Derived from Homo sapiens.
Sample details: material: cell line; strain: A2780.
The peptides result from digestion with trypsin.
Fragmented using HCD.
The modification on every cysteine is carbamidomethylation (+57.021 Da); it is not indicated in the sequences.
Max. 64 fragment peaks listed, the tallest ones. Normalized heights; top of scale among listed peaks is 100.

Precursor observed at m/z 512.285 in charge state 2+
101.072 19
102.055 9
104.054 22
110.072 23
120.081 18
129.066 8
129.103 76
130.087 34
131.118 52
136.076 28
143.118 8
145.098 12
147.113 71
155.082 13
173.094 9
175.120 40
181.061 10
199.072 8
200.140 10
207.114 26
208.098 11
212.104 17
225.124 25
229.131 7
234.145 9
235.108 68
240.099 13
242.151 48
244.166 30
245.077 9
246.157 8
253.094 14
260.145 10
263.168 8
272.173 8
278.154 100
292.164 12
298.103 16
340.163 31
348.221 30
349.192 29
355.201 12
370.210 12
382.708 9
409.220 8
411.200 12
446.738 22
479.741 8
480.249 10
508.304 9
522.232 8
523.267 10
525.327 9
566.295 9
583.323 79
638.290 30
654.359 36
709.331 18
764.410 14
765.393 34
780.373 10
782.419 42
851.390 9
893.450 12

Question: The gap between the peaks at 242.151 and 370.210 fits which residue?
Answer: The spacing of 128.059 matches glutamine (Q), whose residue mass is 128.059.

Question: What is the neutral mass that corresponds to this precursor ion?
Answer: 1022.555 Da [(m/z − 1.00728) × 2].

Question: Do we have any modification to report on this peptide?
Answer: The answer is no.

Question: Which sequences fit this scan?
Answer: LQQAPNQPK (prob. 99%)

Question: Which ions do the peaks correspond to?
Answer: [(147.11, "y1"), (244.17, "y2"), (583.32, "y5"), (292.16, "y5(2+)"), (654.36, "y6"), (782.42, "y7"), (242.15, "b2"), (370.21, "b3"), (129.10, "y1-18"), (130.09, "y1-17"), (355.20, "y3-17"), (566.30, "y5-17"), (765.39, "y7-17"), (893.45, "y8-17"), (225.12, "b2-17"), (340.16, "internal-PNQ"), (411.20, "internal-QAPN"), (101.07, "imm Q")]

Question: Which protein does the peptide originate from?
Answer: BRCA2-interacting transcriptional repressor EMSY (EMSY, Q7Z589), residues 1058 to 1066.

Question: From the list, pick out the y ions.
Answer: y1, y2, y5, y6 and y7.

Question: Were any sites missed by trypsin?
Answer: Zero.

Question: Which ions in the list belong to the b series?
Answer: b2 and b3.